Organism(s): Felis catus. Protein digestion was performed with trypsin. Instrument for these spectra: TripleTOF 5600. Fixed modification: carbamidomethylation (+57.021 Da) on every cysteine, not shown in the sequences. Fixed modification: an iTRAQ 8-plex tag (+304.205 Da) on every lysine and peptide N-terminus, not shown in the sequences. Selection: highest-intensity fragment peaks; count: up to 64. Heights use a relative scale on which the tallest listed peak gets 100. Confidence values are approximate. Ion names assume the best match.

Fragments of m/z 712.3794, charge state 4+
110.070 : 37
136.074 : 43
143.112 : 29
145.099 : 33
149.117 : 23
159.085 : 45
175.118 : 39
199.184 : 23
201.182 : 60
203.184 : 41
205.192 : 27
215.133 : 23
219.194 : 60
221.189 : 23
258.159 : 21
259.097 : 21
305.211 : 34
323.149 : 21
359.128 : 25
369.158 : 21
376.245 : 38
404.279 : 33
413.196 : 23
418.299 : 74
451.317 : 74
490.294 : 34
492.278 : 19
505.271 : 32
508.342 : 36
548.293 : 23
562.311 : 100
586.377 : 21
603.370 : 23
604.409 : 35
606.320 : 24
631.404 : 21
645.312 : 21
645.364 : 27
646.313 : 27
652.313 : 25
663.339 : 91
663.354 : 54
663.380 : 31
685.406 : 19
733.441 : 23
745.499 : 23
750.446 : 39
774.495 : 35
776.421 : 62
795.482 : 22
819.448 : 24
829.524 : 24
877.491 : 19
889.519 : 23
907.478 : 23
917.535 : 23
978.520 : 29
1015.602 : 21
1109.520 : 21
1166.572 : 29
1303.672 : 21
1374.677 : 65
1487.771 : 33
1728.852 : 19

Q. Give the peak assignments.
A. 175.118 (y1), 505.271 (y5), 606.320 (y6), 663.339 (y7), 776.421 (y8), 889.519 (y9), 376.245 (b1), 562.311 (b3), 907.478 (b6), 978.520 (b7), 1166.572 (b9), 652.313 (b10^2), 1374.677 (b11), 1487.771 (b12), 646.313 (y7-NH3), 1728.852 (b15-NH3), 110.070 (imm H), 305.211 (intact tag)

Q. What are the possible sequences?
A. AADPTFAMGHAISNGLVLIGTGSSVR 98%

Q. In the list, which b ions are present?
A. b1, b3, b6, b7, b9, b10, b11 and b12.